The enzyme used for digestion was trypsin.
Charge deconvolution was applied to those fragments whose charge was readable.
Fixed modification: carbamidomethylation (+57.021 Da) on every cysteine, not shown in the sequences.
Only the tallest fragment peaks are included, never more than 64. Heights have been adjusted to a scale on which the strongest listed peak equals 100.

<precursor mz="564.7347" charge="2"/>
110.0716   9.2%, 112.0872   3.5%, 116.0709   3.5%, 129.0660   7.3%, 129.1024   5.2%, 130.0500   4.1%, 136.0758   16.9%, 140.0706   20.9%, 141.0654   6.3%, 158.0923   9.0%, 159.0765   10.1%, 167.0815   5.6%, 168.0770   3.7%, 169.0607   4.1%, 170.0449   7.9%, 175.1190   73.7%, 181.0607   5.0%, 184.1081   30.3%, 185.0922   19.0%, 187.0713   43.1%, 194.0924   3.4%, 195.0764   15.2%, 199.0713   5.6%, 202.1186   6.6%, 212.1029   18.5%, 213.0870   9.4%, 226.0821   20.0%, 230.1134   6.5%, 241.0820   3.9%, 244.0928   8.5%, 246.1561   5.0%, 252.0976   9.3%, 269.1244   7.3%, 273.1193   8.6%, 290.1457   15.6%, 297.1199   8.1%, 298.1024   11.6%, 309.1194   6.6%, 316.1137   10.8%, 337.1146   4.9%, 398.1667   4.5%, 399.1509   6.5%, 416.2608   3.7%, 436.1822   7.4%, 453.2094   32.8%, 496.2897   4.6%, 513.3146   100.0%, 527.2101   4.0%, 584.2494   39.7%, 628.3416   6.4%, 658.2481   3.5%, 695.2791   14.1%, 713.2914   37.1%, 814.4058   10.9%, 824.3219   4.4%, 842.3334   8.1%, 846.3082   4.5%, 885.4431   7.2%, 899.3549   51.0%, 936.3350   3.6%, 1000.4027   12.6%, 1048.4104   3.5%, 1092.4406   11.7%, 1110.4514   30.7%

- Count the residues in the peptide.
  It contains 9 residues.

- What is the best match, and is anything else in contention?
  QTGEEMYDR 0.99

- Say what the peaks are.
  112.0872 → imm R-NH3
136.0758 → imm Y
141.0654 → internal-TG-H2O
158.0923 → y1-NH3
159.0765 → internal-TG
169.0607 → internal-GE-H2O
175.1190 → y1
187.0713 → internal-GE
202.1186 → a2
212.1029 → b2-H2O
213.0870 → b2-NH3
230.1134 → b2
269.1244 → b3-H2O
273.1193 → y2-NH3
290.1457 → y2
298.1024 → internal-GEE-H2O
316.1137 → internal-GEE
398.1667 → b4-H2O
399.1509 → b4-NH3
436.1822 → y3-NH3
453.2094 → y3
527.2101 → b5-H2O
584.2494 → y4
658.2481 → b6-H2O
695.2791 → y5-H2O
713.2914 → y5
824.3219 → y6-H2O
842.3334 → y6
899.3549 → y7
936.3350 → b8-H2O
1000.4027 → y8

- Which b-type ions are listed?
  b2.

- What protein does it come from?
  NADH dehydrogenase [ubiquinone] 1 beta subcomplex subunit 5, mitochondrial (SFRICE_008072, A0A2H1WWU1, Spodoptera frugiperda), residues 175 to 183 (other genes whose proteins hold it: 1).

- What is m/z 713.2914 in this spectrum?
  It is y5 at m/z 713.2914: the last 5 residues (EMYDR), charge 1+.

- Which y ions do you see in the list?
  y1, y2, y3, y4, y5, y6, y7 and y8.